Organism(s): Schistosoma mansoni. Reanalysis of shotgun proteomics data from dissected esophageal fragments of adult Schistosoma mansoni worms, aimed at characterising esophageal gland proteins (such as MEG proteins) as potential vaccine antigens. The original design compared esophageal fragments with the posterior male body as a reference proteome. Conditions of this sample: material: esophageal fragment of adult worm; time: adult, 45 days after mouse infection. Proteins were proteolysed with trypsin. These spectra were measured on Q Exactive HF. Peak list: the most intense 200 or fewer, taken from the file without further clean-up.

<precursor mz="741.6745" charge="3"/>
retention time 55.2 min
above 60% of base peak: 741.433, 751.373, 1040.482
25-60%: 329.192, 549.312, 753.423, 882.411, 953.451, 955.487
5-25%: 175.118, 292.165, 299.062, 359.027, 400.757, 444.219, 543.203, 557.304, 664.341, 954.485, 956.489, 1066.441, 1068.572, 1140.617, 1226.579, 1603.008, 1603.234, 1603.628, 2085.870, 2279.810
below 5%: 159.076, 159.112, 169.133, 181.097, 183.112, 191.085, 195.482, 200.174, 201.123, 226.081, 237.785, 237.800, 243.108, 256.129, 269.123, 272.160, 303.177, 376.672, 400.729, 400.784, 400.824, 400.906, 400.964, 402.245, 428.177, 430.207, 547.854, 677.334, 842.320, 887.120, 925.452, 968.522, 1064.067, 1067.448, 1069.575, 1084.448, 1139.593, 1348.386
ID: YKPDTNDYSVSAMSDFVQR
P(correct): 99%
Molecular formula: C96H143N25O34S
Mass error: +3.0 ppm
Fragment assignments: {"159.076": "internal-SA", "175.118": "y1+", "292.165": "b2+", "303.177": "y2+", "402.245": "y3+", "428.177": "internal-PDTN", "543.203": "internal-PDTND", "549.312": "y4+", "664.341": "y5+", "751.373": "y6+", "882.411": "y7+", "953.451": "y8+", "1040.482": "y9+", "1066.441": "b9-H2O+", "1067.448": "b9-H2O+ iso1", "1084.448": "b9+", "1226.579": "y11+"}